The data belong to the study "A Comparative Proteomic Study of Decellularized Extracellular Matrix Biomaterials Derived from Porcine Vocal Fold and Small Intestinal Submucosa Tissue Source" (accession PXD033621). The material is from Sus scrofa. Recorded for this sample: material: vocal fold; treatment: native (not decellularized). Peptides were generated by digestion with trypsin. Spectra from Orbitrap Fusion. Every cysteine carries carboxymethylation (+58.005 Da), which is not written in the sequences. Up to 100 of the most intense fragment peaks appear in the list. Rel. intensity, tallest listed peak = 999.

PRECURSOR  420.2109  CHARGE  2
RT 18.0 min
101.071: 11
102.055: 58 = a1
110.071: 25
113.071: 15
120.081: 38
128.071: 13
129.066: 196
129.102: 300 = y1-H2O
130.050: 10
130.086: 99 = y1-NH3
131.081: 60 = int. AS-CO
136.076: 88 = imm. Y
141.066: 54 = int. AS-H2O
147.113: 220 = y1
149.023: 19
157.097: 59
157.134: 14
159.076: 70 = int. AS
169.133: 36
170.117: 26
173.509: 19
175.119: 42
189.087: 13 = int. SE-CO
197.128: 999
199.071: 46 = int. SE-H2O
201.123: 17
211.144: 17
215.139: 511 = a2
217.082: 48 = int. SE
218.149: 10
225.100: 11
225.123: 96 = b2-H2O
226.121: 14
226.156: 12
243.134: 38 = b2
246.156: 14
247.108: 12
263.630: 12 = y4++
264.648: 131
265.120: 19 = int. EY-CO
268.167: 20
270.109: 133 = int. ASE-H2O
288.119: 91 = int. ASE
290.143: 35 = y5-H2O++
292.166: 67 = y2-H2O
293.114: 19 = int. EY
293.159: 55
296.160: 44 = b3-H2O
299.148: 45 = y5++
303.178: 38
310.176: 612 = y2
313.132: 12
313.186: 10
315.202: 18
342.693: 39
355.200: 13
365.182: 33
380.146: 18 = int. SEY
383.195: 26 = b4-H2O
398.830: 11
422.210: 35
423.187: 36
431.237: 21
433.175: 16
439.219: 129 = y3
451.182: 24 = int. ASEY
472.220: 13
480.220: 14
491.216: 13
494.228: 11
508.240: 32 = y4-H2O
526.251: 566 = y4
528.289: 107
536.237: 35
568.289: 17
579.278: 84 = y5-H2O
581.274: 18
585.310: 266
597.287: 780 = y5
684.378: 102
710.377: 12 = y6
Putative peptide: EIASEYK
ID confidence: confident
Modified residues: none
Chemical formula: C37H58N8O14
Error: -0.0 ppm
Share of listed intensity explained: 62%
Bond coverage: 6 of 6
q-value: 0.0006
Precursor neutral mass: 838.407 Da
Likely interfering peptide: GVVGPQGAR [z=2] - b2 157.097, y1 175.119, y2 246.156, y3 303.178, b4 313.186, y4 431.237, y5 528.289, y6 585.310, y7 684.378